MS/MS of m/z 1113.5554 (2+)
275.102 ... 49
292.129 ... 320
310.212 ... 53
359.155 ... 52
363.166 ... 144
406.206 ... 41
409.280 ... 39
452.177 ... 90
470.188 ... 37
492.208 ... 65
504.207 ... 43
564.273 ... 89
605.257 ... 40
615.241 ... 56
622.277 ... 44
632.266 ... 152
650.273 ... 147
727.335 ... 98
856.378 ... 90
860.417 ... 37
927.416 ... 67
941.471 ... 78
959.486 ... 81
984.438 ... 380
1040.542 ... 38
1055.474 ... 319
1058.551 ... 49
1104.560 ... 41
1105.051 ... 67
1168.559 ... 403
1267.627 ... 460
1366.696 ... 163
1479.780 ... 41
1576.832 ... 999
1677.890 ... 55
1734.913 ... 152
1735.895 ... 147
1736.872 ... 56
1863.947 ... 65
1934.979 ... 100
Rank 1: YQAEGTPLVVLAGAEYGTGSSR 99%
PTMs: none; Calculated monoisotopic mass: 2225.0964 Da; Error: -0.1 ppm; Matched intensity: 91%; Bond coverage: 16 of 21; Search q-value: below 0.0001; Observed mass: 2225.096 Da
Ions assigned:
275.102 ... 49 b2-17
292.129 ... 320 b2
310.212 ... 53 int(PLV)
359.155 ... 52 int(AEGT)
363.166 ... 144 b3
406.206 ... 41 y4
409.280 ... 39 int(PLVV)
452.177 ... 90 ?
470.188 ... 37 ?
492.208 ... 65 b4
504.207 ... 43 ?
564.273 ... 89 y6
605.257 ... 40 ?
615.241 ... 56 ?
622.277 ... 44 ?
632.266 ... 152 b6-18
650.273 ... 147 b6
727.335 ... 98 y7
856.378 ... 90 y8
860.417 ... 37 b8
927.416 ... 67 y9
941.471 ... 78 b9-18
959.486 ... 81 b9
984.438 ... 380 y10
1040.542 ... 38 b10-18
1055.474 ... 319 y11
1058.551 ... 49 b10
1104.560 ... 41 p-18^2+
1105.051 ... 67 p-17^2+
1168.559 ... 403 y12
1267.627 ... 460 y13
1366.696 ... 163 y14
1479.780 ... 41 y15
1576.832 ... 999 y16
1677.890 ... 55 y17
1734.913 ... 152 y18
1735.895 ... 147 ?
1736.872 ... 56 ?
1863.947 ... 65 y19
1934.979 ... 100 y20

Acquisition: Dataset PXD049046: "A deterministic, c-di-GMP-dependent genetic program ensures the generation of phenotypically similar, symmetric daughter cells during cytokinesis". The origin of the sample is Myxococcus xanthus. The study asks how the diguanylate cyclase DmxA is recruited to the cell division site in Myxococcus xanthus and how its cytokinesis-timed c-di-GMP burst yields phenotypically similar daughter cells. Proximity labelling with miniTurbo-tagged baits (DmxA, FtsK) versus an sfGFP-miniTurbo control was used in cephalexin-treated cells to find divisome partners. Recorded for this sample: material: cells; treatment: biotin 100 µM and cephalexin 35 µg/ml; time: 4 h; medium: 1% CTT liquid medium; extract: streptavidin enrichment of biotinylated proteins, on-bead tryptic digest. Digestion was done with trypsin. The mass spectrometer used was Orbitrap Exploris 480, with HCD as the fragmentation method.